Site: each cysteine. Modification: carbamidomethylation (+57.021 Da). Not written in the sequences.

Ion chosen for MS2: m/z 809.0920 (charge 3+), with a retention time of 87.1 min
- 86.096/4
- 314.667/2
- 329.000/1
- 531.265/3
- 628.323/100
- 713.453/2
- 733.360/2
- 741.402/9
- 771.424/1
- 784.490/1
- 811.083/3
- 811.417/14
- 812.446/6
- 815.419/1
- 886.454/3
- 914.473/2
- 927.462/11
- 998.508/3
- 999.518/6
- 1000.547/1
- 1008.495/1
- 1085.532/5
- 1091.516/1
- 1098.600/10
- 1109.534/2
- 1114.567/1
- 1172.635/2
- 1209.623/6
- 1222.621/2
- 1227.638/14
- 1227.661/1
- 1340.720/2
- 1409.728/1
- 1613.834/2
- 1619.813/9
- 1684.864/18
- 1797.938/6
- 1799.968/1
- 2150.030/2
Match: IAEESKLDLVEISADAIPPVCR
Est. probability: 0.99
Could also be: none close
Formula: C105H177N27O36S
Precursor mass error: -1.2 ppm
Intensity explained: 81%
Cleavages seen: 12 of 21
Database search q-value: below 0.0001
Protein: Translation initiation factor IF-3 (infC, C3JZN6)
Protein positions: 49-70
Stretches of unproven order: I1-L7, P19-R22
Matched peaks:
86.10  Imm-L/I
314.67  y5++
531.27  y4
628.32  y5
741.40  y6
771.42  b7
812.45  y7
886.45  b8
927.46  y8
998.51  y9
999.52  b9
1085.53  y10
1098.60  b10
1209.62  b11-H2O
1227.64  b11
1340.72  b12
1409.73  b13-H2O
1613.83  b15
1684.86  b16
1797.94  b17

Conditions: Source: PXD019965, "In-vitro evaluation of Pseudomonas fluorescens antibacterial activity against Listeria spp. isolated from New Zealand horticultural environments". Sample from Pseudomonas fluorescens. Sample conditions: material: cells; medium: BHI broth; time: 24 h growth; extract: whole-cell lysate, tryptic digest. Digestion was done with trypsin. Analysis was carried out on TripleTOF 6600.